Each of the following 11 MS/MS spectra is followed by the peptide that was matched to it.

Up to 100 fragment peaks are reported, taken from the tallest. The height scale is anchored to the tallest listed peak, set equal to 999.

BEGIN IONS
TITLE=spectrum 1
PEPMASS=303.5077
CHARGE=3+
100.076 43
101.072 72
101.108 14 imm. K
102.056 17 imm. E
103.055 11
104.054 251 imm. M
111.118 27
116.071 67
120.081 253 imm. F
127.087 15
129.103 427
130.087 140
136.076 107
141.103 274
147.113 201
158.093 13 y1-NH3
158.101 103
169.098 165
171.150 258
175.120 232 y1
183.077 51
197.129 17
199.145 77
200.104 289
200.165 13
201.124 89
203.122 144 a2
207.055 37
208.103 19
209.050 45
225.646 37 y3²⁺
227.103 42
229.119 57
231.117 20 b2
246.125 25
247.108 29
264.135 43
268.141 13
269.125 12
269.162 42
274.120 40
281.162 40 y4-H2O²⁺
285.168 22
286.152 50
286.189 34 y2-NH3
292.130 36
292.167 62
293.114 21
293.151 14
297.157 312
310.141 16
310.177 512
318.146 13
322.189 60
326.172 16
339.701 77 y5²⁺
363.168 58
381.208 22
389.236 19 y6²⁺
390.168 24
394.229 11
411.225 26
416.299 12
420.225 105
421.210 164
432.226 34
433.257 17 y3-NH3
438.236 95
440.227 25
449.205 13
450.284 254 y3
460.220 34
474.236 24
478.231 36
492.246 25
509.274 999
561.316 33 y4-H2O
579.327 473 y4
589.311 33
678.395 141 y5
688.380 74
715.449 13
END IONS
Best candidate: MVVEFKR
Confidence in the match: 0.99

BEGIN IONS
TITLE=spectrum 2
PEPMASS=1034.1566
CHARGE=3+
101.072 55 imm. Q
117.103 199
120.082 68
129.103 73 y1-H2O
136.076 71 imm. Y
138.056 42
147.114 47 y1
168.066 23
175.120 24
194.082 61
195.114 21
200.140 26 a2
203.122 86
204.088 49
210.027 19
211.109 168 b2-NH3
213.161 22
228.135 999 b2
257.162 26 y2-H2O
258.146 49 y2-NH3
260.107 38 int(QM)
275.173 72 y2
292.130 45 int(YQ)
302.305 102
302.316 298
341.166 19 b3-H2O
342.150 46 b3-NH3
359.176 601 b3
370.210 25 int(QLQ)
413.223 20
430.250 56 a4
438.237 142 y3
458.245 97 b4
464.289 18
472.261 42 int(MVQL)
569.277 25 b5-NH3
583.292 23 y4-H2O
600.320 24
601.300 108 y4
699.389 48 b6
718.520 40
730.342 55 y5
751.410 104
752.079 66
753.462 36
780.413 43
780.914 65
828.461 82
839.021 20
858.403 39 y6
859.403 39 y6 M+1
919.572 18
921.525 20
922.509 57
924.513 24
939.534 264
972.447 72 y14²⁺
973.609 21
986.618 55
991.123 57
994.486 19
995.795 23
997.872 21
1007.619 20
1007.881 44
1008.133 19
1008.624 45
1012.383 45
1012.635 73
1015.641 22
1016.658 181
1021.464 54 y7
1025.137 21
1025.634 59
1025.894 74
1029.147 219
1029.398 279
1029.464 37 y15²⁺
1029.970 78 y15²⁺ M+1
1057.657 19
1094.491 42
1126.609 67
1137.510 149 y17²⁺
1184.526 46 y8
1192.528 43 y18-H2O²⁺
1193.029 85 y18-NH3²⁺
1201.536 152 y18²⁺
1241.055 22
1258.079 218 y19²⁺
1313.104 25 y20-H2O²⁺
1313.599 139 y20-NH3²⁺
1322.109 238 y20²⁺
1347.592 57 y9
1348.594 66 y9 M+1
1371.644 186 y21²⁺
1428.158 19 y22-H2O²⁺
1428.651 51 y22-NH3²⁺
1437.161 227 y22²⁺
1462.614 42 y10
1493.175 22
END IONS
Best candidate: VQMVQLQSENPRLDDYYYQEYYQK
Confidence in the match: 0.99

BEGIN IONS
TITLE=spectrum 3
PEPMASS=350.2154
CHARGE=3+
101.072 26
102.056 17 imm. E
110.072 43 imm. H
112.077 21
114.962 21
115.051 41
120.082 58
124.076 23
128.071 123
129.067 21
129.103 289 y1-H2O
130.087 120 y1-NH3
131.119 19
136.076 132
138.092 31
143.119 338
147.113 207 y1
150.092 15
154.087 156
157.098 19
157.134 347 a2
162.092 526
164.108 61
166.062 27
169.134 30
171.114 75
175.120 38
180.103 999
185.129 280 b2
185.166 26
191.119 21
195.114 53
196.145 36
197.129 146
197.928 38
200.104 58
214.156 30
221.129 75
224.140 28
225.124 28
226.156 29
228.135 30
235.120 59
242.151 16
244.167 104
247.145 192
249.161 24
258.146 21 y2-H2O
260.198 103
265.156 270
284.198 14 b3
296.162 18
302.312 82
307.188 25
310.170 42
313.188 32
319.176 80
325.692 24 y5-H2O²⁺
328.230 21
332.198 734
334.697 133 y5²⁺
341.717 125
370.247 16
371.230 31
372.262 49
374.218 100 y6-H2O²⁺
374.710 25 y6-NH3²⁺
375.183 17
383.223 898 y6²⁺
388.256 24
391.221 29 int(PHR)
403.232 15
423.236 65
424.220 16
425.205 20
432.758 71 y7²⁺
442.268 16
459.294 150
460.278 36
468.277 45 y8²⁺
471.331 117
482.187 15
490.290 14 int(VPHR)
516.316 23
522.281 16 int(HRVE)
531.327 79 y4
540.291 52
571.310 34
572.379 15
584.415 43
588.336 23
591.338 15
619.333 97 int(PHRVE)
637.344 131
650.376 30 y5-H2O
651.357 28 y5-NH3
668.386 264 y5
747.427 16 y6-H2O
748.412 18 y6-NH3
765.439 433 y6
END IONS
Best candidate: LAVPHRVEK
Confidence in the match: 0.99

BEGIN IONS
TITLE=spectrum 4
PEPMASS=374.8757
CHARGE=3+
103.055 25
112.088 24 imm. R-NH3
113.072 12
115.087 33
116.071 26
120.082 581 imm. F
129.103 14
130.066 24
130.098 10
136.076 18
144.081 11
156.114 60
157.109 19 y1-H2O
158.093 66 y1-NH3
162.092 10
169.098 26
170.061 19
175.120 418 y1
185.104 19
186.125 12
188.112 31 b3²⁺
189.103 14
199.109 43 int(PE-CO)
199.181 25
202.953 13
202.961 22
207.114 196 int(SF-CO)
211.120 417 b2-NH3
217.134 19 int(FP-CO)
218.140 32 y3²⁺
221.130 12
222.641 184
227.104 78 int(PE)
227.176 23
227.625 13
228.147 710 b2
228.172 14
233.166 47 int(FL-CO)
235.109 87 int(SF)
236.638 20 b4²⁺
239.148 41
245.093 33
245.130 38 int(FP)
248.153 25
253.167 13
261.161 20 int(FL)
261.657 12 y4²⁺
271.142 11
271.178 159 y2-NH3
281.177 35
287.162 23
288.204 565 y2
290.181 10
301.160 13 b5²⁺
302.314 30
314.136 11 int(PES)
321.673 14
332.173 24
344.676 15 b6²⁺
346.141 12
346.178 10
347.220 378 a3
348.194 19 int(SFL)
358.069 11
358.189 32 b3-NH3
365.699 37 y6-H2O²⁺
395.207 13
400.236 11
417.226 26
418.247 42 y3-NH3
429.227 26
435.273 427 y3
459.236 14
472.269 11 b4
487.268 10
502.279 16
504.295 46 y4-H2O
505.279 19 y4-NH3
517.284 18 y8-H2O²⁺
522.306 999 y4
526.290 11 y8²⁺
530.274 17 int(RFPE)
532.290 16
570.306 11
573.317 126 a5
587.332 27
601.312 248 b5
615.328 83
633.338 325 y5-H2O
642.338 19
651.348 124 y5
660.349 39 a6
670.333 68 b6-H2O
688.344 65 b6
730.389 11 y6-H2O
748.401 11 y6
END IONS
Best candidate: ARFPESFLR
Confidence in the match: 0.99

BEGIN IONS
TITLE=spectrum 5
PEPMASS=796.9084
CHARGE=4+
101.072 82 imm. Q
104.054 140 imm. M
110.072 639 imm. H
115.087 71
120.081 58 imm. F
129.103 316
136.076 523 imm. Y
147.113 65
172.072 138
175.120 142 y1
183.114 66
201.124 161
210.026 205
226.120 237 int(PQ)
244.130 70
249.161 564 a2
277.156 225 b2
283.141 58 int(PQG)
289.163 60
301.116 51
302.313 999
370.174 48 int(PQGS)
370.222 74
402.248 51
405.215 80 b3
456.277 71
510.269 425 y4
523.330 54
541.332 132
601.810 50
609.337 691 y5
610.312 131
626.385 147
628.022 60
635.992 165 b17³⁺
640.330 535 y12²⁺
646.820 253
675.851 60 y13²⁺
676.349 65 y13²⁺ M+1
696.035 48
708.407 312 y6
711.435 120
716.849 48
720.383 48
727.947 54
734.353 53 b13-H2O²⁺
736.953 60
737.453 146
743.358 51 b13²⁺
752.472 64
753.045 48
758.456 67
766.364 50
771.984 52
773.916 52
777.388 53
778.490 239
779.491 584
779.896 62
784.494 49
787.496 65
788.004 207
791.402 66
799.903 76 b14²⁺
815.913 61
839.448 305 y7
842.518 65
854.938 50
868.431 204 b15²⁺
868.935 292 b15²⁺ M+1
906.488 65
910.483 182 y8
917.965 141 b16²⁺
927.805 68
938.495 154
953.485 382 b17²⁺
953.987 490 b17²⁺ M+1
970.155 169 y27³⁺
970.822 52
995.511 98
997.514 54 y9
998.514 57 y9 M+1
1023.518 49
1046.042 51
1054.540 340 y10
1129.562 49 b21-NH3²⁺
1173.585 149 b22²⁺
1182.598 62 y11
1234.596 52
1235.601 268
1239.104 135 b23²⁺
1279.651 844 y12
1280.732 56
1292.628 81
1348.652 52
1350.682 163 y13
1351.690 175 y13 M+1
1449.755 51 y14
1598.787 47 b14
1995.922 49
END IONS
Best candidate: YLQEQGHRAEATTLHVAPQGSAMVVSTFR
Confidence in the match: 0.99

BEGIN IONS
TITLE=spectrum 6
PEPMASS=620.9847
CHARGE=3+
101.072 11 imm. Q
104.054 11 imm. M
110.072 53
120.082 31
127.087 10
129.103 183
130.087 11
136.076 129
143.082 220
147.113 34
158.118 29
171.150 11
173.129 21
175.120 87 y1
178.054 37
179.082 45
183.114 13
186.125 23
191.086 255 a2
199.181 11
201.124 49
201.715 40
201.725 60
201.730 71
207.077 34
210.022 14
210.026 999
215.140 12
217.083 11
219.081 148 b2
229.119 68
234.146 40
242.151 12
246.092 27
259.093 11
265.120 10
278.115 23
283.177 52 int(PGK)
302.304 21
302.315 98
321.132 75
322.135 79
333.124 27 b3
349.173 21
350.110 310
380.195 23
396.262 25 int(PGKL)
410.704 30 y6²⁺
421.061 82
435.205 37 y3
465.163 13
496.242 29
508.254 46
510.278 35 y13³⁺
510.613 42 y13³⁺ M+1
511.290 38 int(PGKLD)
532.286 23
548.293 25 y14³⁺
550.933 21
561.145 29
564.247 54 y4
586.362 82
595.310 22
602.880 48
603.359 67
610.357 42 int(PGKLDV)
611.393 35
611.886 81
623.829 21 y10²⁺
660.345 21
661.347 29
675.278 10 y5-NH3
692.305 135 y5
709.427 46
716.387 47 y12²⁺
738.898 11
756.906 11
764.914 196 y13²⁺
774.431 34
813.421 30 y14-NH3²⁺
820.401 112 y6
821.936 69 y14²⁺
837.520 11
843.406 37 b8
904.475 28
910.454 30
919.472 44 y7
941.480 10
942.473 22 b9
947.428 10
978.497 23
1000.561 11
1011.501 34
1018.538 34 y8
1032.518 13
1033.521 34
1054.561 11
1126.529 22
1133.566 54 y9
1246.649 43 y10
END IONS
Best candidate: SMNPGKLDVVKQEMER
Confidence in the match: 0.99

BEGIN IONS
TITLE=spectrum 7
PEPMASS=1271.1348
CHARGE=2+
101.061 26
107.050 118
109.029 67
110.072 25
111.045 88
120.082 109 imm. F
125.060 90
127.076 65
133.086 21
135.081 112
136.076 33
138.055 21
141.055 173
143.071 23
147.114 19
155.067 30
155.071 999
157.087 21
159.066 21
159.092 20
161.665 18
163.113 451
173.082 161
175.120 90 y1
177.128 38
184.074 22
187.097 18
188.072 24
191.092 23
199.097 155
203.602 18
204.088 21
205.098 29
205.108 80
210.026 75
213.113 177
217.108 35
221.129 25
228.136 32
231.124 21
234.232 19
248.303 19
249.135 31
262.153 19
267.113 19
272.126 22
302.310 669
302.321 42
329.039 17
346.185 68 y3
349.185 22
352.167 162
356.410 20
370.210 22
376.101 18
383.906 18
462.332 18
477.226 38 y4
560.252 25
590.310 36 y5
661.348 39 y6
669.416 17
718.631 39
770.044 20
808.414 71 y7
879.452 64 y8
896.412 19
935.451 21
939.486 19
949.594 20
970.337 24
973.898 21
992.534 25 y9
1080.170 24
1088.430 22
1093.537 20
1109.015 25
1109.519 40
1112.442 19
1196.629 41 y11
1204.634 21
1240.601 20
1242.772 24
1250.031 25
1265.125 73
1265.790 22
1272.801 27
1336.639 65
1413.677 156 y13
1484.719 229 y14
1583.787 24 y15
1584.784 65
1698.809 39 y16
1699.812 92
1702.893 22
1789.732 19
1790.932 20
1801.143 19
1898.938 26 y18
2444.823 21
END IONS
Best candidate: LALNAC(cam)SLDVAGC(cam)GFLAFALMGNR
Confidence in the match: 0.99

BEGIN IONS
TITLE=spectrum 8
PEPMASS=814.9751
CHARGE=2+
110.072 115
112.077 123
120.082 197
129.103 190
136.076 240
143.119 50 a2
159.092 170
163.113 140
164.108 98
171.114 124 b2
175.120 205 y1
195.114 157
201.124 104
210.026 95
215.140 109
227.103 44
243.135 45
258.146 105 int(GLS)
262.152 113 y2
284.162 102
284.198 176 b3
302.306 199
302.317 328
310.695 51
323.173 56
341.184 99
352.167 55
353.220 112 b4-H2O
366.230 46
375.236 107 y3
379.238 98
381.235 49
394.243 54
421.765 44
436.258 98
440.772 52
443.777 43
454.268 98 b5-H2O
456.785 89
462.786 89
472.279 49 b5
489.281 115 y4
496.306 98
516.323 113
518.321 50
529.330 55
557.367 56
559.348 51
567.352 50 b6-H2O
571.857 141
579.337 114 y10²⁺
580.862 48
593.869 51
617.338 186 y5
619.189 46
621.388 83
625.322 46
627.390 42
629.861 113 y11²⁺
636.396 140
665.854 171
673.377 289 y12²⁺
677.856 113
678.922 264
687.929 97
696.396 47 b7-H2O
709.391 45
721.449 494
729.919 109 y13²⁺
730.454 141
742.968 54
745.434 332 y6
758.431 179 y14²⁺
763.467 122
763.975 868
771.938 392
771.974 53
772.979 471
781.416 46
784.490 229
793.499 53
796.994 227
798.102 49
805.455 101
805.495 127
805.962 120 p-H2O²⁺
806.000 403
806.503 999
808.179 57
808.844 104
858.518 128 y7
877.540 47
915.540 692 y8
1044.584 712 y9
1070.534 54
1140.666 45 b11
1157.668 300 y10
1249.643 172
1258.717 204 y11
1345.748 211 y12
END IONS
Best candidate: LGLSTLEGLKQNLSR
Confidence in the match: 0.99

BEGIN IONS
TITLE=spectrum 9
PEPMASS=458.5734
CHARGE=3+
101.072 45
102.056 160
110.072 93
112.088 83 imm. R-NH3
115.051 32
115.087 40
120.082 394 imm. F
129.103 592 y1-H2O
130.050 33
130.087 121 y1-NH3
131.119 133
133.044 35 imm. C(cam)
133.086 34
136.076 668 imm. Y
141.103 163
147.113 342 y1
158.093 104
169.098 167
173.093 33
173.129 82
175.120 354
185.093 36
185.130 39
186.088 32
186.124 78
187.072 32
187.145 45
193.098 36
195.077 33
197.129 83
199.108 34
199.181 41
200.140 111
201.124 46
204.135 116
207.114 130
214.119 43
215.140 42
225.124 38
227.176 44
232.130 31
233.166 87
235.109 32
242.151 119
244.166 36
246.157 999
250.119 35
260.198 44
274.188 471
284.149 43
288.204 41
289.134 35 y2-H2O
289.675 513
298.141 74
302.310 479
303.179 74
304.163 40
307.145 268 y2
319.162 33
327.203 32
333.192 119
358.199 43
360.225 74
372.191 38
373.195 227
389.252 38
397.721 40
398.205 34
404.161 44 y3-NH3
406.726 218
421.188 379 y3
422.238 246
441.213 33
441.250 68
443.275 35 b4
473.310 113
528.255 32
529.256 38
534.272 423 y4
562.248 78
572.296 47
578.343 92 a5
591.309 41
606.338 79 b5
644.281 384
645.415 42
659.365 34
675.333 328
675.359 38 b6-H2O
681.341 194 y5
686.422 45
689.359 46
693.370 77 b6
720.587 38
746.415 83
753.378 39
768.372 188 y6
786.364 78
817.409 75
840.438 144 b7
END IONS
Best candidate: RKTGYSFINC(cam)K
Confidence in the match: 0.99

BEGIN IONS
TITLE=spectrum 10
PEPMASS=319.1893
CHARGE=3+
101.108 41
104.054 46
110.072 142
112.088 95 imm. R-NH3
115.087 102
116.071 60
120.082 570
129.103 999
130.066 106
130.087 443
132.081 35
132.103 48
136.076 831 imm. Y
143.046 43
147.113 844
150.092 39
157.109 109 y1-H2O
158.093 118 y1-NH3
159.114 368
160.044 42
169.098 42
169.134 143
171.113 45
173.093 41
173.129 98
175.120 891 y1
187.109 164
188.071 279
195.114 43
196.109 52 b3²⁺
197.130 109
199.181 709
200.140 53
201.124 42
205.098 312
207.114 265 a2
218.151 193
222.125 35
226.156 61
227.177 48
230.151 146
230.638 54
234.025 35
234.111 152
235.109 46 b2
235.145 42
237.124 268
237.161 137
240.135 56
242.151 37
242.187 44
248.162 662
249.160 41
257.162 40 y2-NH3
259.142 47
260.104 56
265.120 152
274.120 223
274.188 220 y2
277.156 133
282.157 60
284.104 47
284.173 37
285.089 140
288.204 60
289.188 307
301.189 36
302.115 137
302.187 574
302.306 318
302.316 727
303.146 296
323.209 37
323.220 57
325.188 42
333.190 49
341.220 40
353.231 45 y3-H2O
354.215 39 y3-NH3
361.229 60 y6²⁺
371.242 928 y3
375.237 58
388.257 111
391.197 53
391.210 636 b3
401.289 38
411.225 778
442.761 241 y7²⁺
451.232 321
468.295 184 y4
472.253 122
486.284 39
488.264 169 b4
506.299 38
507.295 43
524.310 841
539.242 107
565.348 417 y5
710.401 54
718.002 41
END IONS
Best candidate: AYRPPPVR
Confidence in the match: 0.99

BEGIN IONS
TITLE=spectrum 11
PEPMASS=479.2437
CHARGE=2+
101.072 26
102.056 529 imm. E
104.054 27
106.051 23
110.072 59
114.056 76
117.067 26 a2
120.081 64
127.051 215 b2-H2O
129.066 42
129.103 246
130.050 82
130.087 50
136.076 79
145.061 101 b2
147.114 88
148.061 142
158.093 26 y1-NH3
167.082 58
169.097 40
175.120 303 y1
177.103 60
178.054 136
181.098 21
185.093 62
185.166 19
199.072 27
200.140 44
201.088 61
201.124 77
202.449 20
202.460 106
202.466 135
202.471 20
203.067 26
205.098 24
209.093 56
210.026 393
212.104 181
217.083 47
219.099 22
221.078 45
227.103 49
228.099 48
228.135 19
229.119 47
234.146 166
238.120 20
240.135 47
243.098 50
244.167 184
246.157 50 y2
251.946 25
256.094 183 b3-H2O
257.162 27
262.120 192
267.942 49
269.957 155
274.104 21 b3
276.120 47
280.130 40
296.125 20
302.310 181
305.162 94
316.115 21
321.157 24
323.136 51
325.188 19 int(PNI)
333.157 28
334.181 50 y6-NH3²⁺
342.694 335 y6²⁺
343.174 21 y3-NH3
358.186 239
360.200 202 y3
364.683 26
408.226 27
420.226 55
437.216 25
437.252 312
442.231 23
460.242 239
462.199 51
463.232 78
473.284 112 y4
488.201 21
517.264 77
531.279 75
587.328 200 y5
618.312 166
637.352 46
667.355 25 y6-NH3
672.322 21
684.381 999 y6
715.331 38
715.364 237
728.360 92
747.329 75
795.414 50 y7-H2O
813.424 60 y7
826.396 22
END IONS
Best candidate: GSEPNINAR
Confidence in the match: 0.99

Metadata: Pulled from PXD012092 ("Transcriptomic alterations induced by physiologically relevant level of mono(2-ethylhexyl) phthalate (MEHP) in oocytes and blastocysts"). The material is from Bos taurus. Sample details: material: in vitro matured oocytes (pool of 200). Digestion enzyme: trypsin. The instrument in this experiment was Q Exactive.